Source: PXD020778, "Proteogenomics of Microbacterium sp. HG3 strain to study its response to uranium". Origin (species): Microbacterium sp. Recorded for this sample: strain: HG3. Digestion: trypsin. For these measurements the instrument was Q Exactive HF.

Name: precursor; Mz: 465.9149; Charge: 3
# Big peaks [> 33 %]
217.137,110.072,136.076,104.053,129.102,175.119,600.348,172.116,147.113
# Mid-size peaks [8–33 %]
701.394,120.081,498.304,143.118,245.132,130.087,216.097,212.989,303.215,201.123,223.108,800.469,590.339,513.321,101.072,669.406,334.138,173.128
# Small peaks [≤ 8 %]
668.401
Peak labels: y1 +R 175.119 | y2 +K 303.215 | y5 +PAE 600.348 | y6 +T 701.394 | y7 +V 800.469 | b2 +ML 245.132 | a2 217.137 | int. TV-CO 173.128 | int. TV 201.123 | Imm-M 104.053 | Imm-Y 136.076
ID: MLYSTVTPAEKR
Assignment confidence: high, 99%
Mods: none | Theoretical neutral mass: 1394.7228 Da | Error: +0.1 ppm | Bond coverage: 6 of 11 | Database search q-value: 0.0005 | Neutral mass: 1394.723 Da | Order not shown by the fragments: M1-L2, Y3-T5, P8-E10